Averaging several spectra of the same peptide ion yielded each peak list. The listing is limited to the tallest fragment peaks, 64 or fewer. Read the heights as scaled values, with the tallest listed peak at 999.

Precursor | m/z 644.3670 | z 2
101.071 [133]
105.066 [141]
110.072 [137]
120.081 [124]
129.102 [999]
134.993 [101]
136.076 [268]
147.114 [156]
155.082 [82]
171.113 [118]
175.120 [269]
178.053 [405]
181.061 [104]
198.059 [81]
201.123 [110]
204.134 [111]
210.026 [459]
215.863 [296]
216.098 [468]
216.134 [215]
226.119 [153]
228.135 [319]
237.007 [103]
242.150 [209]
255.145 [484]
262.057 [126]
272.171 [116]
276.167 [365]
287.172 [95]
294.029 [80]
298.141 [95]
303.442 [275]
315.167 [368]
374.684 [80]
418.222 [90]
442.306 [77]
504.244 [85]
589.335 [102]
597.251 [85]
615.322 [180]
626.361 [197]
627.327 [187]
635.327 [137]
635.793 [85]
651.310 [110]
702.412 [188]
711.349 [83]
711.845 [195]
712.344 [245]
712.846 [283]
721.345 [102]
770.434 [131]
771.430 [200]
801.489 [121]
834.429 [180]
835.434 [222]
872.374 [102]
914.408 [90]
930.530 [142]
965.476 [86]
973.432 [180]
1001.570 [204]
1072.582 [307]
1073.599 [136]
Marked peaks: 175.120: y1 +R, 276.167: y2 +T, 589.335: y5 +VVD, 702.412: y6 +L, 801.489: y7 +V, 930.530: y8 +E, 1001.570: y9 +A, 1072.582: y10 +A, 216.134: b2 +SK, 287.172: b3 +A, 1073.599: y10 isotope
Match: SKAAEVLVVDTR
Chance of being right: 99%
Theoretical neutral mass: 1286.7194 Da
Protein's organism: Escherichia coli
Stretches of unproven order: S1-K2, V8-D10

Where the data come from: Species sampled: Escherichia coli. Fragmentation = HCD.